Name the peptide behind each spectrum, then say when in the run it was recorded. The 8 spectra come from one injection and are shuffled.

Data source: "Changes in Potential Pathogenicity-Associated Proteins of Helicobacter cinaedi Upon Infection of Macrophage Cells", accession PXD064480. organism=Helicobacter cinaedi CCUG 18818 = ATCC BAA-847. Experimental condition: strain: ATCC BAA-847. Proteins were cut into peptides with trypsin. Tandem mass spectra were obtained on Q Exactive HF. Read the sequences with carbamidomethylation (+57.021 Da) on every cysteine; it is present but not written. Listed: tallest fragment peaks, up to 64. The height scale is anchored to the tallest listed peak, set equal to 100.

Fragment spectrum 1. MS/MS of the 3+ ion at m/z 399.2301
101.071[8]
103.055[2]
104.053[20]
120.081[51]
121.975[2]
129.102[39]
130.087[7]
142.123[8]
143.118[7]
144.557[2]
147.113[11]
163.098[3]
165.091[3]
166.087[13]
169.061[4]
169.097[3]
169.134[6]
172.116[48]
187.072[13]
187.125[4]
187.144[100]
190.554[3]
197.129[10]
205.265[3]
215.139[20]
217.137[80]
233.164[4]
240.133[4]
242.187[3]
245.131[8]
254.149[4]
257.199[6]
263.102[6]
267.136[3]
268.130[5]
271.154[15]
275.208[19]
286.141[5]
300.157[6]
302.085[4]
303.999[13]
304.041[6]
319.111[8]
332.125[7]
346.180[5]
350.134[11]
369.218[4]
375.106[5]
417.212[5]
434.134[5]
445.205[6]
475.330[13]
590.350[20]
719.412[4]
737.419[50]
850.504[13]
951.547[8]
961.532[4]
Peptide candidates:
- MITLFDSIKK (99%)
Peak assignments:
101.071[8] ?
103.055[2] ?
104.053[20] Imm-M
120.081[51] Imm-F
121.975[2] ?
129.102[39] y1-18
130.087[7] y1-17
142.123[8] ?
143.118[7] ?
144.557[2] ?
147.113[11] y1
163.098[3] ?
165.091[3] ?
166.087[13] ?
169.061[4] ?
169.097[3] ?
169.134[6] ?
172.116[48] ?
187.072[13] ?
187.125[4] ?
187.144[100] internal-IT-28
190.554[3] ?
197.129[10] internal-IT-18
205.265[3] ?
215.139[20] internal-IT
217.137[80] a2
233.164[4] ?
240.133[4] ?
242.187[3] internal-IK
245.131[8] b2
254.149[4] ?
257.199[6] y2-18
263.102[6] internal-FD
267.136[3] ?
268.130[5] ?
271.154[15] ?
275.208[19] y2
286.141[5] ?
300.157[6] ?
302.085[4] ?
303.999[13] ?
304.041[6] ?
319.111[8] ?
332.125[7] internal-FDS-18
346.180[5] b3
350.134[11] internal-FDS
369.218[4] y6^2
375.106[5] ?
417.212[5] ?
434.134[5] ?
445.205[6] ?
475.330[13] y4
590.350[20] y5
719.412[4] y6-18
737.419[50] y6
850.504[13] y7
951.547[8] y8
961.532[4] ?
Retention time: 85.6 min

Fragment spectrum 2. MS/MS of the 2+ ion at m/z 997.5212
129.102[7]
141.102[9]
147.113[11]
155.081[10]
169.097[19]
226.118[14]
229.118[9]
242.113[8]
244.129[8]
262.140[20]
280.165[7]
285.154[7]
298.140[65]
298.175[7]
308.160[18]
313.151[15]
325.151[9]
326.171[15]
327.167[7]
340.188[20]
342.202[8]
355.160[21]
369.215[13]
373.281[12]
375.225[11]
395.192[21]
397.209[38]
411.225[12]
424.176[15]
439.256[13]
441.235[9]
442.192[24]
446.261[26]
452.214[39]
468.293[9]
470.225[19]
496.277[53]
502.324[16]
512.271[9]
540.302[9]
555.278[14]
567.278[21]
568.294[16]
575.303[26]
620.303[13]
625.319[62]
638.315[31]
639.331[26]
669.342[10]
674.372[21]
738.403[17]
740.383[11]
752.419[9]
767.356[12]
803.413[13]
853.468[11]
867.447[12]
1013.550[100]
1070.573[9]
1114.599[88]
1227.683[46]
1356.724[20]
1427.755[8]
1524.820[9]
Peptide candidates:
- [Gln->pyro-Glu]-QTISGPAEITPLEVEALDK (99%)
Peak assignments:
129.102[7] y1-18
141.102[9] internal-PA-28
147.113[11] y1
155.081[10] internal-GP
169.097[19] internal-PA
226.118[14] internal-GPA
229.118[9] internal-EV
242.113[8] internal-SGP
244.129[8] y2-18
262.140[20] y2
280.165[7] ?
285.154[7] ?
298.140[65] internal-PAE
298.175[7] a3
308.160[18] b3-18
313.151[15] internal-SGPA
325.151[9] ?
326.171[15] b3
327.167[7] ?
340.188[20] internal-PLE
342.202[8] internal-LEV
355.160[21] internal-GPAE
369.215[13] ?
373.281[12] ?
375.225[11] y3
395.192[21] b4-18
397.209[38] ?
411.225[12] internal-PAEI
424.176[15] ?
439.256[13] internal-PLEV
441.235[9] internal-EITP
442.192[24] ?
446.261[26] y4
452.214[39] b5-18
468.293[9] ?
470.225[19] b5
496.277[53] ?
502.324[16] ?
512.271[9] internal-PAEIT
540.302[9] ?
555.278[14] ?
567.278[21] b6
568.294[16] internal-PLEVE
575.303[26] y5
620.303[13] b7-18
625.319[62] ?
638.315[31] b7
639.331[26] internal-PLEVEA
669.342[10] ?
674.372[21] y6
738.403[17] ?
740.383[11] ?
752.419[9] ?
767.356[12] b8
803.413[13] y7
853.468[11] ?
867.447[12] ?
1013.550[100] y9
1070.573[9] ?
1114.599[88] y10
1227.683[46] y11
1356.724[20] y12
1427.755[8] y13
1524.820[9] y14
Retention time: 120.9 min

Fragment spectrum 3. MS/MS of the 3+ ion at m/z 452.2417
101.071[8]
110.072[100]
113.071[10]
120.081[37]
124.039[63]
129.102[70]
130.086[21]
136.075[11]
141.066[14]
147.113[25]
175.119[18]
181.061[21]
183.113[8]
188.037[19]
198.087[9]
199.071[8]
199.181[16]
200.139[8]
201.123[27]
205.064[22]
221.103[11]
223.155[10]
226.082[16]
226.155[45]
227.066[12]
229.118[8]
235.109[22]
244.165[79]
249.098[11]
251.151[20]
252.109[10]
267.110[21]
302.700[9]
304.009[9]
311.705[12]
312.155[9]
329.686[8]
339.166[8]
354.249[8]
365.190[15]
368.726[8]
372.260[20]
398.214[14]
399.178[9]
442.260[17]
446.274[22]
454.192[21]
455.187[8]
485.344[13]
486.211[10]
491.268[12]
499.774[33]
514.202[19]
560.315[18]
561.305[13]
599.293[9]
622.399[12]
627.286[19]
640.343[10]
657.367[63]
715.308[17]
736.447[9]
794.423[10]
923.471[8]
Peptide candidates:
- QDIDFNHIKPK (99%)
Peak assignments:
101.071[8] a1
110.072[100] Imm-H
113.071[10] ?
120.081[37] Imm-F
124.039[63] ?
129.102[70] y1-18
130.086[21] y1-17
136.075[11] ?
141.066[14] ?
147.113[25] y1
175.119[18] ?
181.061[21] ?
183.113[8] ?
188.037[19] ?
198.087[9] ?
199.071[8] ?
199.181[16] ?
200.139[8] ?
201.123[27] ?
205.064[22] ?
221.103[11] ?
223.155[10] ?
226.082[16] b2-18
226.155[45] y2-18
227.066[12] b2-17
229.118[8] ?
235.109[22] ?
244.165[79] y2
249.098[11] ?
251.151[20] ?
252.109[10] ?
267.110[21] ?
302.700[9] ?
304.009[9] ?
311.705[12] y5^2
312.155[9] ?
329.686[8] ?
339.166[8] b3-18
354.249[8] y3-18
365.190[15] internal-NHI
368.726[8] y6^2
372.260[20] y3
398.214[14] ?
399.178[9] internal-FNH
442.260[17] y7^2
446.274[22] ?
454.192[21] b4-18
455.187[8] ?
485.344[13] y4
486.211[10] ?
491.268[12] ?
499.774[33] y8^2
514.202[19] internal-DFNH
560.315[18] ?
561.305[13] ?
599.293[9] ?
622.399[12] y5
627.286[19] ?
640.343[10] ?
657.367[63] ?
715.308[17] b6-18
736.447[9] y6
794.423[10] ?
923.471[8] ?
Likely interfering peptide: GM[Oxidation]IIEHPNSAIR (3+), giving y1 175.12, b2 205.06, y4 446.27, y5 560.32, y6 657.37, y7 794.42, y8 923.47
Retention time: 49.5 min

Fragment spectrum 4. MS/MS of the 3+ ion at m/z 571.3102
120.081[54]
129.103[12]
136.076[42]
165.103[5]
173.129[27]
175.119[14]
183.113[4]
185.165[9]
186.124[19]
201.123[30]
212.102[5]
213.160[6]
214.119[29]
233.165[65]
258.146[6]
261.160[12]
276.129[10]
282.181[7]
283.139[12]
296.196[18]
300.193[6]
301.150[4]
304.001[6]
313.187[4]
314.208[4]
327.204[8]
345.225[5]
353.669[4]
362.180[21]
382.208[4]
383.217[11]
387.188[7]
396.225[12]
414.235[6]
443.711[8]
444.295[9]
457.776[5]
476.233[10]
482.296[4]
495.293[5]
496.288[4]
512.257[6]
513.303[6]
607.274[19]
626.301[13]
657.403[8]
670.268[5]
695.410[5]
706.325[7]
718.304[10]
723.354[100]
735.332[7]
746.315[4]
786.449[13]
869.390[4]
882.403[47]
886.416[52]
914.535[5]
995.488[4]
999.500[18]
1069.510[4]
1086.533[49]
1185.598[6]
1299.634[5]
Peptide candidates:
- ISLVNVSIYPNEAHR (99%)
Peak assignments:
120.081[54] ?
129.103[12] ?
136.076[42] Imm-Y
165.103[5] ?
173.129[27] a2
175.119[14] y1
183.113[4] b2-18
185.165[9] internal-LV-28
186.124[19] internal-VN-28
201.123[30] b2
212.102[5] internal-PN
213.160[6] internal-LV
214.119[29] internal-VN
233.165[65] ?
258.146[6] ?
261.160[12] ?
276.129[10] ?
282.181[7] internal-SLV-18
283.139[12] internal-NVS-18
296.196[18] b3-18
300.193[6] internal-SLV
301.150[4] internal-NVS
304.001[6] ?
313.187[4] internal-VNV
314.208[4] b3
327.204[8] internal-LVN
345.225[5] ?
353.669[4] y6-17^2
362.180[21] y6^2
382.208[4] ?
383.217[11] y3
387.188[7] ?
396.225[12] ?
414.235[6] internal-SLVN
443.711[8] y7^2
444.295[9] ?
457.776[5] ?
476.233[10] ?
482.296[4] ?
495.293[5] ?
496.288[4] ?
512.257[6] y4
513.303[6] ?
607.274[19] ?
626.301[13] y5
657.403[8] ?
670.268[5] ?
695.410[5] b7-18
706.325[7] y6-17
718.304[10] ?
723.354[100] y6
735.332[7] ?
746.315[4] ?
786.449[13] ?
869.390[4] y7-17
882.403[47] ?
886.416[52] y7
914.535[5] ?
995.488[4] ?
999.500[18] y8
1069.510[4] y9-17
1086.533[49] y9
1185.598[6] y10
1299.634[5] y11
Likely interfering peptide: QDTLDDLKENVVLGR (3+), giving y3 345.23, y4 444.30, y6 657.40, y7 786.45
Retention time: 89.2 min

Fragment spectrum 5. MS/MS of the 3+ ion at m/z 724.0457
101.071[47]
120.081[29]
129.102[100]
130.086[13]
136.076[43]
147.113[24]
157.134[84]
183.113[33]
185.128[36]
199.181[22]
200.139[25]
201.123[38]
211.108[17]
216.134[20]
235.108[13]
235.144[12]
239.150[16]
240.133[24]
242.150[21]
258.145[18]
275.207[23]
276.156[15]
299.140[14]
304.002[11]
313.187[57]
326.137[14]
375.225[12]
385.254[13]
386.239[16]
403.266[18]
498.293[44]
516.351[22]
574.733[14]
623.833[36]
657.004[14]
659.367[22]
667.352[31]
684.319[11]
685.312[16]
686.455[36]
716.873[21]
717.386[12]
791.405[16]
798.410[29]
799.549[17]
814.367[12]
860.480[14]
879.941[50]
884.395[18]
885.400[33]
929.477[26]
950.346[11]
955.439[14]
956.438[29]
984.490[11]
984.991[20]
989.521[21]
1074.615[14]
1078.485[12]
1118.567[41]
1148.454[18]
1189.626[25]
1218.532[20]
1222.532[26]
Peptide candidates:
- ALQVYYDKDCDLGLIQKK (99%)
Peak assignments:
101.071[47] Imm-Q
120.081[29] ?
129.102[100] y1-18
130.086[13] y1-17
136.076[43] Imm-Y
147.113[24] y1
157.134[84] a2
183.113[33] ?
185.128[36] b2
199.181[22] ?
200.139[25] ?
201.123[38] ?
211.108[17] ?
216.134[20] ?
235.108[13] ?
235.144[12] ?
239.150[16] ?
240.133[24] ?
242.150[21] ?
258.145[18] ?
275.207[23] y2
276.156[15] ?
299.140[14] ?
304.002[11] ?
313.187[57] b3
326.137[14] ?
375.225[12] ?
385.254[13] y3-18
386.239[16] y3-17
403.266[18] y3
498.293[44] ?
516.351[22] y4
574.733[14] ?
623.833[36] ?
657.004[14] ?
659.367[22] y11^2
667.352[31] ?
684.319[11] ?
685.312[16] ?
686.455[36] y6
716.873[21] y12^2
717.386[12] ?
791.405[16] ?
798.410[29] y13^2
799.549[17] y7
814.367[12] ?
860.480[14] ?
879.941[50] y14^2
884.395[18] ?
885.400[33] ?
929.477[26] y15^2
950.346[11] ?
955.439[14] ?
956.438[29] ?
984.490[11] y16-18^2
984.991[20] y16-17^2
989.521[21] ?
1074.615[14] ?
1078.485[12] ?
1118.567[41] ?
1148.454[18] ?
1189.626[25] y10
1218.532[20] ?
1222.532[26] ?
Retention time: 79.4 min

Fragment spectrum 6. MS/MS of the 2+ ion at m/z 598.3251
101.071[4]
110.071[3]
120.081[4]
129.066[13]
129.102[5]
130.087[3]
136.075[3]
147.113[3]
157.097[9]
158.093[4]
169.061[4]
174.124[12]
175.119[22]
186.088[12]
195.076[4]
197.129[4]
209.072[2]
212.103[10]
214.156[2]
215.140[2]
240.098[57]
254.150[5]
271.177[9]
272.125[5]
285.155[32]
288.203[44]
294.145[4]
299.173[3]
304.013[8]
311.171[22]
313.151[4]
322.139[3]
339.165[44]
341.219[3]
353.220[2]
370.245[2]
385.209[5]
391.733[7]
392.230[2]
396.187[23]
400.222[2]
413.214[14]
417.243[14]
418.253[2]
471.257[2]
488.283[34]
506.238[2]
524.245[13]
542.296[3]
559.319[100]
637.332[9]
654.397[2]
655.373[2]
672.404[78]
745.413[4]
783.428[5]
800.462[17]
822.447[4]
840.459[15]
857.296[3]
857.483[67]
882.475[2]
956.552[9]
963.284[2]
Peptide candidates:
- [Gln->pyro-Glu]-QQVGQIAAEIR (99%)
Peak assignments:
101.071[4] Imm-Q
110.071[3] ?
120.081[4] ?
129.066[13] ?
129.102[5] internal-VG-28
130.087[3] ?
136.075[3] ?
147.113[3] ?
157.097[9] internal-VG
158.093[4] y1-17
169.061[4] ?
174.124[12] ?
175.119[22] y1
186.088[12] internal-GQ
195.076[4] ?
197.129[4] ?
209.072[2] ?
212.103[10] a2
214.156[2] ?
215.140[2] ?
240.098[57] b2
254.150[5] ?
271.177[9] y2-17
272.125[5] internal-AAE
285.155[32] internal-QVG
288.203[44] y2
294.145[4] ?
299.173[3] internal-GQI
304.013[8] ?
311.171[22] a3
313.151[4] ?
322.139[3] b3-17
339.165[44] b3
341.219[3] ?
353.220[2] ?
370.245[2] ?
385.209[5] internal-IAAE
391.733[7] y7-18^2
392.230[2] ?
396.187[23] b4
400.222[2] y3-17
413.214[14] internal-QVGQ
417.243[14] y3
418.253[2] ?
471.257[2] y4-17
488.283[34] y4
506.238[2] b5-18
524.245[13] b5
542.296[3] y5-17
559.319[100] y5
637.332[9] b6
654.397[2] y6-18
655.373[2] y6-17
672.404[78] y6
745.413[4] ?
783.428[5] y7-17
800.462[17] y7
822.447[4] ?
840.459[15] y8-17
857.296[3] ?
857.483[67] y8
882.475[2] ?
956.552[9] y9
963.284[2] ?
Retention time: 95.4 min

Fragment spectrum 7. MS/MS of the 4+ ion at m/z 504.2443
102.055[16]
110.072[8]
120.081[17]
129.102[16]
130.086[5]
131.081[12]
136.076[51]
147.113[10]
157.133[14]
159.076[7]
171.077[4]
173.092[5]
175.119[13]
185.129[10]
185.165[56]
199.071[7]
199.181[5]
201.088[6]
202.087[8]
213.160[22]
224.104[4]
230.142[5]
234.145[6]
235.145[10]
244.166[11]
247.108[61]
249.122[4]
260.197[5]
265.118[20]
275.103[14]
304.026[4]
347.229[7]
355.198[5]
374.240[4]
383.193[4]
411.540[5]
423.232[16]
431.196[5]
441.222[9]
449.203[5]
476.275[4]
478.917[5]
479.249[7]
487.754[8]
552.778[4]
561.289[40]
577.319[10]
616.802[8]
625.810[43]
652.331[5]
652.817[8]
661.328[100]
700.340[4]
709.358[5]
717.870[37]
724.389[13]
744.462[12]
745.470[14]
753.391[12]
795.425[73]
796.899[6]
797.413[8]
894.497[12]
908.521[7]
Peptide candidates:
- EYESALAEFEKEEQRR (99%)
Peak assignments:
102.055[16] a1
110.072[8] ?
120.081[17] Imm-F
129.102[16] ?
130.086[5] ?
131.081[12] internal-SA-28
136.076[51] Imm-Y
147.113[10] ?
157.133[14] internal-AL-28
159.076[7] internal-SA
171.077[4] ?
173.092[5] internal-AE-28
175.119[13] y1
185.129[10] internal-AL
185.165[56] ?
199.071[7] ?
199.181[5] ?
201.088[6] internal-AE
202.087[8] ?
213.160[22] ?
224.104[4] ?
230.142[5] y3^2
234.145[6] ?
235.145[10] ?
244.166[11] ?
247.108[61] ?
249.122[4] ?
260.197[5] ?
265.118[20] a2
275.103[14] b2-18
304.026[4] ?
347.229[7] ?
355.198[5] ?
374.240[4] ?
383.193[4] ?
411.540[5] ?
423.232[16] y6^2
431.196[5] ?
441.222[9] y10^3
449.203[5] ?
476.275[4] ?
478.917[5] y11^3
479.249[7] y11^3 iso1
487.754[8] y7^2
552.778[4] y8-17^2
561.289[40] y8^2
577.319[10] ?
616.802[8] y9-18^2
625.810[43] y9^2
652.331[5] ?
652.817[8] y10-17^2
661.328[100] y10^2
700.340[4] y5-17
709.358[5] y11-17^2
717.870[37] y11^2
724.389[13] ?
744.462[12] ?
745.470[14] ?
753.391[12] y12^2
795.425[73] ?
796.899[6] y13^2
797.413[8] ?
894.497[12] ?
908.521[7] ?
Likely interfering peptide: IVAFTELSK (2+), giving y1 147.11, b2 213.16, y2 234.15, y3 347.23, y4 476.28, y5 577.32, y6 724.39, y7 795.43, y8 894.50
Retention time: 77.1 min

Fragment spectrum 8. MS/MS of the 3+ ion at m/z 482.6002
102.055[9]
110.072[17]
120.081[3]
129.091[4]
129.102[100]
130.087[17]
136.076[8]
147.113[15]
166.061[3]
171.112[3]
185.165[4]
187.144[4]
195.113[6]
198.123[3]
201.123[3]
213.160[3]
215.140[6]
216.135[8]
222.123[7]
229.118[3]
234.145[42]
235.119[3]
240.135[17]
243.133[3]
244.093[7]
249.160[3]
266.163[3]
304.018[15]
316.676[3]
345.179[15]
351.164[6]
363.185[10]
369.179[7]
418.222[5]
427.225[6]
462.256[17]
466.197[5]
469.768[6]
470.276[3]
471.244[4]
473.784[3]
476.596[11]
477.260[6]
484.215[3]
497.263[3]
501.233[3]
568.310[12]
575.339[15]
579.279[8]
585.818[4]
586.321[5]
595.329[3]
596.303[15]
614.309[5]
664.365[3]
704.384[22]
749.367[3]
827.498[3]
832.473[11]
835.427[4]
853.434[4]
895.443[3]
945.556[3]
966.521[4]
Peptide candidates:
- EKENIKEIVESK (99%)
Peak assignments:
102.055[9] a1
110.072[17] ?
120.081[3] ?
129.091[4] ?
129.102[100] y1-18
130.087[17] y1-17
136.076[8] ?
147.113[15] y1
166.061[3] ?
171.112[3] ?
185.165[4] internal-IV-28
187.144[4] ?
195.113[6] ?
198.123[3] ?
201.123[3] internal-VE-28
213.160[3] internal-IV
215.140[6] internal-EI-28
216.135[8] y2-18
222.123[7] ?
229.118[3] internal-VE
234.145[42] y2
235.119[3] ?
240.135[17] b2-18
243.133[3] internal-EI
244.093[7] internal-EN
249.160[3] ?
266.163[3] ?
304.018[15] ?
316.676[3] ?
345.179[15] y3-18
351.164[6] ?
363.185[10] y3
369.179[7] b3-18
418.222[5] ?
427.225[6] b7-18^2
462.256[17] y4
466.197[5] ?
469.768[6] ?
470.276[3] ?
471.244[4] internal-EIVE
473.784[3] ?
476.596[11] p-18^3
477.260[6] ?
484.215[3] ?
497.263[3] ?
501.233[3] b4
568.310[12] ?
575.339[15] y5
579.279[8] ?
585.818[4] y10-18^2
586.321[5] y10-17^2
595.329[3] ?
596.303[15] b5-18
614.309[5] b5
664.365[3] ?
704.384[22] y6
749.367[3] ?
827.498[3] ?
832.473[11] y7
835.427[4] ?
853.434[4] b7-18
895.443[3] ?
945.556[3] y8
966.521[4] b8-18
Retention time: 41.0 min